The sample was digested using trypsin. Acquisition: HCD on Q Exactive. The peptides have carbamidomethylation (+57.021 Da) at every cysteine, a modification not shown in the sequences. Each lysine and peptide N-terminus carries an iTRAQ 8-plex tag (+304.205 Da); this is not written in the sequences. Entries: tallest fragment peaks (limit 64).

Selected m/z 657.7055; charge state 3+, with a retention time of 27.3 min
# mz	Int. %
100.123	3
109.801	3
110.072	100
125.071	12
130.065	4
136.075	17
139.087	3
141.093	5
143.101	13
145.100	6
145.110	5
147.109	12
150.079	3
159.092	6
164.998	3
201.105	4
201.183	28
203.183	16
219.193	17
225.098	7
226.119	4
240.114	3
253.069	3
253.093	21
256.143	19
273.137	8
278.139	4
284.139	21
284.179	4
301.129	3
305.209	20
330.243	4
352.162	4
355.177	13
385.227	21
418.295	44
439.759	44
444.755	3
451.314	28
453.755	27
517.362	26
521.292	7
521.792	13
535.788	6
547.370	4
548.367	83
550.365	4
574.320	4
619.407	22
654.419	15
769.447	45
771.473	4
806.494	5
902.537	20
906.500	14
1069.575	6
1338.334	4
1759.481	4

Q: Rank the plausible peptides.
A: IVHDHYPWAPK
Probability: 99%

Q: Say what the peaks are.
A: 451.314 -> y1 | 548.367 -> y2 | 619.407 -> y3 | 902.537 -> y5 | 418.295 -> b1 | 517.362 -> b2 | 654.419 -> b3 | 769.447 -> b4 | 385.227 -> b4(2+) | 906.500 -> b5 | 453.755 -> b5(2+) | 1069.575 -> b6 | 444.755 -> b5-H2O(2+) | 225.098 -> internal-HD-CO | 253.093 -> internal-HD | 256.143 -> internal-PW-CO | 284.139 -> internal-PW | 301.129 -> internal-HY | 352.162 -> internal-VHD | 355.177 -> internal-PWA | 110.072 -> imm. H | 136.075 -> imm. Y | 159.092 -> imm. W | 305.209 -> cleaved tag